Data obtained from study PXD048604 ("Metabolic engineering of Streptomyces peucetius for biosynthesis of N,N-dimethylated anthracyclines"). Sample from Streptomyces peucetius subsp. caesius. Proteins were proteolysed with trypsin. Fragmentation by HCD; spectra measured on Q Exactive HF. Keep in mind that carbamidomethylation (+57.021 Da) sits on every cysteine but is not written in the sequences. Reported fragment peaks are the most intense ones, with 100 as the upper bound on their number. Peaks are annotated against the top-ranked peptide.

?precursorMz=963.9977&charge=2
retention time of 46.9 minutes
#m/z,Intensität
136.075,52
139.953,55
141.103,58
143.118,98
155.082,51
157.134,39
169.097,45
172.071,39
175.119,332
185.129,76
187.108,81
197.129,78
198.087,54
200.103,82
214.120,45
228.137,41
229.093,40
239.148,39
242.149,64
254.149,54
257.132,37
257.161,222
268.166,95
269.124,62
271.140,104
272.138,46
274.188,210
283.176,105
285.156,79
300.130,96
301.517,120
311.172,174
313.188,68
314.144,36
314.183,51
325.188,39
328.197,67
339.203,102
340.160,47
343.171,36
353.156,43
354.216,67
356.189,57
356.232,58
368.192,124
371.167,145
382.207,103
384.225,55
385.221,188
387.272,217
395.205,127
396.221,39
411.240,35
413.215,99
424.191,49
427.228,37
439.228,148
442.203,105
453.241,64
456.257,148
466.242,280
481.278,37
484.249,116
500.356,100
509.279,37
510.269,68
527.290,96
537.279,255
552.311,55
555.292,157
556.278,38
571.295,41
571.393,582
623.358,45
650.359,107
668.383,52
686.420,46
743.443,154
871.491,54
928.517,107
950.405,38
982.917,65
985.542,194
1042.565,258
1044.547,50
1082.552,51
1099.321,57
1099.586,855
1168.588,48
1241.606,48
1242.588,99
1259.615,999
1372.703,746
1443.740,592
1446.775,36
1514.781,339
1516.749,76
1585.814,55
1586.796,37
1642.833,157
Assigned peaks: internal-AL-CO 157.134 | b3 172.071 | y1 175.119 | internal-AL 185.129 | internal-GAA 200.103 | internal-AAA 214.120 | internal-GGI 228.137 | internal-GGGG 229.093 | internal-IGA 242.149 | y2-NH3 257.161 | internal-GAAA 271.140 | y2 274.188 | b4 285.156 | internal-GGGQ 300.130 | internal-IGAA 313.188 | a6 385.221 | y3 387.272 | b6-H2O 395.205 | b6 413.215 | a7 456.257 | b7-H2O 466.242 | b7 484.249 | y4 500.356 | a8 527.290 | b8-H2O 537.279 | b8 555.292 | y5 571.393 | b9-H2O 650.359 | y6 686.420 | y7 743.443 | y9 928.517 | y10 985.542 | y11 1042.565 | y12-NH3 1082.552 | y12 1099.586 | y13-H2O 1241.606 | y13-NH3 1242.588 | y13 1259.615 | y14 1372.703 | y15 1443.740 | y16 1514.781 | y17 1585.814 | y18 1642.833
Possible peptides:
#1 GGGIGAAALCGGGGQGDALIVR: confident, 99%
Formula: C79H135N27O27S
Theoretical neutral mass: 1925.9741 Da
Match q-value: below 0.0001
Measured neutral mass: 1925.981 Da